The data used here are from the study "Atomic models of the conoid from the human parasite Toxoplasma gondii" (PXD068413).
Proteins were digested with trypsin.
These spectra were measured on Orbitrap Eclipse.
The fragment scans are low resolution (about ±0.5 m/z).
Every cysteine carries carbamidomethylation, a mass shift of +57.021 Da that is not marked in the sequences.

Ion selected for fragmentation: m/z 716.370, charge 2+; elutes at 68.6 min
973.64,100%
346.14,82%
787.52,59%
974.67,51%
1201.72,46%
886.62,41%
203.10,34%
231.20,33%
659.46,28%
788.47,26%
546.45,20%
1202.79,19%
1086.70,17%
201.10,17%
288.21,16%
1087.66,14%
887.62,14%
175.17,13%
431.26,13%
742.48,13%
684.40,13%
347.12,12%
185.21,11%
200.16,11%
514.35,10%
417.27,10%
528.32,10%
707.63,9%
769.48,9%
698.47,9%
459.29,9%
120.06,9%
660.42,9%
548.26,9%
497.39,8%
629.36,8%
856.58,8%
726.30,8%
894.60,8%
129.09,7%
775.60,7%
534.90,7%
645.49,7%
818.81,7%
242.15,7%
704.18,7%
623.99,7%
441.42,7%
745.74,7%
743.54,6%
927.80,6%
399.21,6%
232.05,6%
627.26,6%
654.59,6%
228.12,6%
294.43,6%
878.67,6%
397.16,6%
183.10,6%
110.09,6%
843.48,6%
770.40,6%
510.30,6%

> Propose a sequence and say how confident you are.
TEDISVQLEELR
Probability correct: 99%

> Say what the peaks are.
973.64,y8
346.14,b3
787.52,y6
974.67,y8 M+1
1201.72,y10
886.62,y7
203.10,a2
231.20,b2
659.46,y5
788.47,y6 M+1
546.45,y4 or b5
1202.79,y10 M+1
1086.70,y9
288.21,y2
1087.66,y9 M+1
887.62,y7 M+1
175.17,y1
431.26,a4
417.27,y3
528.32,b5-H2O or y4-H2O
707.63,prec-H2O²⁺
769.48,y6-H2O
459.29,b4
660.42,y5 M+1
534.90,y9-H2O²⁺
645.49,b6
441.42,b4-H2O
627.26,b6-H2O

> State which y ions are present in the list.
y1, y2, y3, y5, y6, y7, y8, y9 and y10.